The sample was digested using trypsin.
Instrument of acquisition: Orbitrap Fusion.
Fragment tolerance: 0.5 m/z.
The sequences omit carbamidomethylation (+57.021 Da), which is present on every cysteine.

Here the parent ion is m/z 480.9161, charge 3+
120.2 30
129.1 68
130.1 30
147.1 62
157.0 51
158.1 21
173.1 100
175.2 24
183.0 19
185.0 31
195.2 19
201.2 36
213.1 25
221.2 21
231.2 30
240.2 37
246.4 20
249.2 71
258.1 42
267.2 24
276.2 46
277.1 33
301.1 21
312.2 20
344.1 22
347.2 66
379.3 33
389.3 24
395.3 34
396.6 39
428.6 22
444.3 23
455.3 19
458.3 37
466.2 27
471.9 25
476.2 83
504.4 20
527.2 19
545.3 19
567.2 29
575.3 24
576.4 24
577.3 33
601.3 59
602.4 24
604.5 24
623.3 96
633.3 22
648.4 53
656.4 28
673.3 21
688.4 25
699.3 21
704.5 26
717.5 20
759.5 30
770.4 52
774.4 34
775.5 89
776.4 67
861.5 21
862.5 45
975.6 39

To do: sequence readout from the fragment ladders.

Precursor neutral mass is 1439.726 Da (m/z 480.9161, charge state 3+).

y ladder from the C-terminus, baseline water + proton = 19.018:
y1 147.1: +128.1 = K/Q
y2 276.2: +129.1 = E
y3 389.3: +113.1 = L/I
y4 504.4: +115.1 = D
y5 601.3: +96.9 = P
y6 688.4: +87.1 = S
y7 775.5: +87.1 = S
y8 862.5: +87.0 = S
y9 975.6: +113.1 = L/I
The whole peptide (MH+) lies 465.1 above the last y ion, matching a gap (residues unknown)

The b ladder begins at 1.007 (a proton) and is read from the N-terminus:
b2 201.2: +200.2 = a gap, perhaps A + E, or L/I + S, or T + V
b4 466.2: +265.0 = a gap, perhaps H + K/Q

These singly charged ions give only part of the sequence: <gap 200.2><gap 265.0>LSSSPDLE(K/Q). Read L as L or I.

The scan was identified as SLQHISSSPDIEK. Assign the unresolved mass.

200.2: SL, 200.116 by calculation
265.0: QH, 265.117 by calculation
The peptide's calculated mass is 1439.726 Da.

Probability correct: 0.99
Matched peaks:
  147.1 y1 +K
  276.2 y2 +E
  389.3 y3 +I
  195.2 y3²⁺
  504.4 y4 +D
  601.3 y5 +P
  688.4 y6 +S
  775.5 y7 +S
  862.5 y8 +S
  975.6 y9 +I
  201.2 b2 +SL
  466.2 b4 +QH
  527.2 b10²⁺
  129.1 y1-H2O
  312.2 b3-NH3
  301.1 a3 or y5²⁺
  602.4 y5 13C